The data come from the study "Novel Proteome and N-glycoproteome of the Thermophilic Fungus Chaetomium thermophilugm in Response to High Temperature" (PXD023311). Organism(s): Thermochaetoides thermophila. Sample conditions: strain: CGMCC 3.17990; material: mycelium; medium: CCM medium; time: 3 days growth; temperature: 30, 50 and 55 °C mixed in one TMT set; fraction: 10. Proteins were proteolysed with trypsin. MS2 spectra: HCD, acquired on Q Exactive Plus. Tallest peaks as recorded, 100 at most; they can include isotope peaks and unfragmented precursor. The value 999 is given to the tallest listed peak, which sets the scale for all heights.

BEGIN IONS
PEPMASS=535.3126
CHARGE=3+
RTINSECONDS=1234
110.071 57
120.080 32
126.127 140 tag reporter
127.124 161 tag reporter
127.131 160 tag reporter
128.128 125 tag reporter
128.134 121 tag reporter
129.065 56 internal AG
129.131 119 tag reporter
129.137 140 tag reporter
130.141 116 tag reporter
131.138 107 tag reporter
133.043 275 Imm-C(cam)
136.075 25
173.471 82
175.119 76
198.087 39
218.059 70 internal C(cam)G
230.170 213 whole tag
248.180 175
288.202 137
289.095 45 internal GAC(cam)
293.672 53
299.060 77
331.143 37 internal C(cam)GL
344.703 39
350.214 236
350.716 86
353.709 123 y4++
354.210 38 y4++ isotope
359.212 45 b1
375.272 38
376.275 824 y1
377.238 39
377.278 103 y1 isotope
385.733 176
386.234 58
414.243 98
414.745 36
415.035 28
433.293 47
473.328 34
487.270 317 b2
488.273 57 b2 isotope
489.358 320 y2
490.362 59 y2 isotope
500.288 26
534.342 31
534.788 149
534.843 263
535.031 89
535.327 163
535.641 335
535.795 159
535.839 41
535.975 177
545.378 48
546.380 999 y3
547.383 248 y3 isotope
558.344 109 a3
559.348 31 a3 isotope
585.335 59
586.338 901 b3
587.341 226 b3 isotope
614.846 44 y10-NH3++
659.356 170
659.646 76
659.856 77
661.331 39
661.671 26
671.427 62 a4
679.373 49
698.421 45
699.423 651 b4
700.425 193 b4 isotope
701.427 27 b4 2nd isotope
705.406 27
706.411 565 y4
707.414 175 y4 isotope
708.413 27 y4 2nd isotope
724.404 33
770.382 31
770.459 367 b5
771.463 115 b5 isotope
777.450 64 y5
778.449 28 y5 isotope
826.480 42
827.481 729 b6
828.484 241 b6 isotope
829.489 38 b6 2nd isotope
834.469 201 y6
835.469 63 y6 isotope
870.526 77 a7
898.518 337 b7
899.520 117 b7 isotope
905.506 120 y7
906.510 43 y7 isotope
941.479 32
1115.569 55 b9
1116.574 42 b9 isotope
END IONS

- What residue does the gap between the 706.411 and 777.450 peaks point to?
  The difference is 71.039, which corresponds to alanine (A), residue mass 71.037.

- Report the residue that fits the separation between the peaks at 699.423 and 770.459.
  Here the gap is 71.036, a match for alanine (A) with its residue mass of 71.037.

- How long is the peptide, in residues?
  Number of residues: 11.

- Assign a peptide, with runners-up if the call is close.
  (tmt)-EQVLAGAC(cam)GLK(tmt)
Confidence: 99%

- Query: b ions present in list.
  b1, b2, b3, b4, b5, b6, b7 and b9.

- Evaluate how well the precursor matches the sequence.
  Error in ppm: -0.6 (calculated m/z 535.3129).

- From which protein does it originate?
  Urease (CTHT_0060560, G0SF25, Chaetomium thermophilum), residues 481 to 491.

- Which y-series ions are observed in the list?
  y1, y2, y3, y4, y5, y6 and y7.